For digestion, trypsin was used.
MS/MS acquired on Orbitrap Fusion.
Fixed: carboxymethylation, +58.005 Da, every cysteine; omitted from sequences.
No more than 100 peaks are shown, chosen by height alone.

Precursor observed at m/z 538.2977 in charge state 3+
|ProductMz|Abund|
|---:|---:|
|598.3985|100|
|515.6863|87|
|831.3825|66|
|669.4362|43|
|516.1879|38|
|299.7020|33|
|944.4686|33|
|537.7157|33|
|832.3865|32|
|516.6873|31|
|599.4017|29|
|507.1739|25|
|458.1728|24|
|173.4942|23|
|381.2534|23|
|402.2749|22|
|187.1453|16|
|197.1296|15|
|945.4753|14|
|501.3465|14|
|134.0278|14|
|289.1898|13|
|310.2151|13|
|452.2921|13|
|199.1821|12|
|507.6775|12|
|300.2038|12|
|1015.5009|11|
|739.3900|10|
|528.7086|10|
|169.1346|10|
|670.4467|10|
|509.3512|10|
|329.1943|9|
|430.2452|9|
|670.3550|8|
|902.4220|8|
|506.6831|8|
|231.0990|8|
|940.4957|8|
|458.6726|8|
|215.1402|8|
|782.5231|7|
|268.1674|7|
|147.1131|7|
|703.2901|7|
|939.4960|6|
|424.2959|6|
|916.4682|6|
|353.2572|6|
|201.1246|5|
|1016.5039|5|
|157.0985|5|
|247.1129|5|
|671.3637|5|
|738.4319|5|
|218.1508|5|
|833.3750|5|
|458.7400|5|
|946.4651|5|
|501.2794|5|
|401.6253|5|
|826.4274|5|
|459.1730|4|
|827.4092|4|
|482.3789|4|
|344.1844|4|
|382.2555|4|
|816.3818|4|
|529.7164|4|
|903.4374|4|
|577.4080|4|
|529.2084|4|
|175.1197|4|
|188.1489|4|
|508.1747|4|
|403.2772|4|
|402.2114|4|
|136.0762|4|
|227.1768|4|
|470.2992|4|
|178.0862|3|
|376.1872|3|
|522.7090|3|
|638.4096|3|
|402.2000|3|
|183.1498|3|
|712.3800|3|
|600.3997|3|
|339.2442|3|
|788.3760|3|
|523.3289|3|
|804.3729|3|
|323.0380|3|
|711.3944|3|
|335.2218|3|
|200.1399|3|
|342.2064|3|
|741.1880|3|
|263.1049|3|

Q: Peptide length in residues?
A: Residue count: 15.

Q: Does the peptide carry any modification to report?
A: The answer is no.

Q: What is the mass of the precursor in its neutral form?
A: The expression (m/z − 1.00728) × 3 evaluates to 1611.871 Da.

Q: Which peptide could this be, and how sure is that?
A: KPIGLCCIAPVLAAK (confidence 99%)

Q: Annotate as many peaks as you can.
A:
mz,ion
147.1131,y1+
169.1346,internal-PV-CO
197.1296,internal-PV
200.1399,y2-H2O+
201.1246,y2-NH3+
218.1508,y2+
268.1674,internal-PIG
289.1898,y3+
299.7020,y6++
300.2038,y6++ isotope
310.2151,internal-PVL
323.0380,internal-CC
335.2218,y7++
339.2442,b3+
381.2534,internal-PIGL
382.2555,internal-PIGL isotope
402.2749,y4+
403.2772,y4+ isotope
452.2921,internal-PVLAA
501.3465,y5+
509.3512,b5+
598.3985,y6+
599.4017,y6+ isotope
600.3997,y6+ 2nd isotope
669.4362,y7+
670.3550,b6+
671.3637,b6+ isotope
703.2901,internal-PIGLCC
782.5231,y8+
831.3825,b7+
832.3865,b7+ isotope
916.4682,a8+
944.4686,b8+
945.4753,b8+ isotope
1015.5009,b9+
1016.5039,b9+ isotope

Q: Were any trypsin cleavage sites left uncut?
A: There are none.

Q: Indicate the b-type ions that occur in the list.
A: b3, b5, b6, b7, b8 and b9.